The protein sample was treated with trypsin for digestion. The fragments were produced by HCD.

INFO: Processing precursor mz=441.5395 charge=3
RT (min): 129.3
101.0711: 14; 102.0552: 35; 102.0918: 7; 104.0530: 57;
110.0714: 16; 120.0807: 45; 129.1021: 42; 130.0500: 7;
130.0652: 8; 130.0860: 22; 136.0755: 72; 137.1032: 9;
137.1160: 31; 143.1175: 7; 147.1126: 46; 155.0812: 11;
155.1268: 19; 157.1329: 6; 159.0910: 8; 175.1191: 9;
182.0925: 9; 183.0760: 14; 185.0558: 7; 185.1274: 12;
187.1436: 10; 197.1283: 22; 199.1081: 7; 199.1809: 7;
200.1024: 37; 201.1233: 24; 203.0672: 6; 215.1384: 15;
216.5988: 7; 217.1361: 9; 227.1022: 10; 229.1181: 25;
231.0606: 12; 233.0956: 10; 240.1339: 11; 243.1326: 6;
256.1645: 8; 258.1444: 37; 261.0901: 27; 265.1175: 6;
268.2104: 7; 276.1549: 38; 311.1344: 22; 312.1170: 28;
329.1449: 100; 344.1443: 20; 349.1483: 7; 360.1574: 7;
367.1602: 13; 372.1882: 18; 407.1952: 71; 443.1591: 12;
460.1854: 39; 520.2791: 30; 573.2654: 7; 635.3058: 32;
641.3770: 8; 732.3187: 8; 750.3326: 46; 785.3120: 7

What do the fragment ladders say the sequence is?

The uncharged mass of the precursor at m/z 441.5395 (3+) is 1321.597 Da.

y ions in order from the C-terminus, measured from water plus a proton (19.018):
y1 147.1126: +128.0948 = K
y2 276.1549: +129.0423 = E
y3 407.1952: +131.0403 = M
y4 520.2791: +113.0839 = L/I
y5 635.3058: +115.0267 = D
y6 750.3326: +115.0268 = D
From the final y ion to the full peptide (MH+): 572.27 = an unassigned stretch

b series, reading in from the N-terminus, initial value a proton (1.007):
b2 200.1024: +199.0951 = a gap that fits A + Q (order open)
b3 329.1449: +129.0425 = E
b4 460.1854: +131.0405 = M
b5 573.2654: +113.0800 = L/I

Sequence with mass gaps: [199.0951 Da]EMLDDLMEK. Each L may be isoleucine.

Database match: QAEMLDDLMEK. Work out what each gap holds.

QA accounts for the 199.0951 gap (calc. 199.096).
Total: 1321.589 Da calculated, 1321.597 Da from the precursor.

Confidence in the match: confident
Assignments:
329.1449	b3
407.1952	y3
104.0530	immonium M
147.1126	y1
750.3326	y6
129.1021	y1-H2O
460.1854	b4
276.1549	y2
200.1024	b2
258.1444	y2-H2O
102.0552	immonium E
635.3058	y5
520.2791	y4
312.1170	b3-NH3
261.0901	internal EM
229.1181	internal LD
201.1233	internal LD-CO
311.1344	b3-H2O
130.0860	y1-NH3
344.1443	internal LDD
183.0760	b2-NH3
101.0711	a1
367.1602	y6-NH3^2+
443.1591	b4-NH3
231.0606	internal DD
233.0956	internal EM-CO
182.0925	b2-H2O
732.3187	y6-H2O
785.3120	b7-H2O
573.2654	b5
360.1574	internal MLD
203.0672	internal DD-CO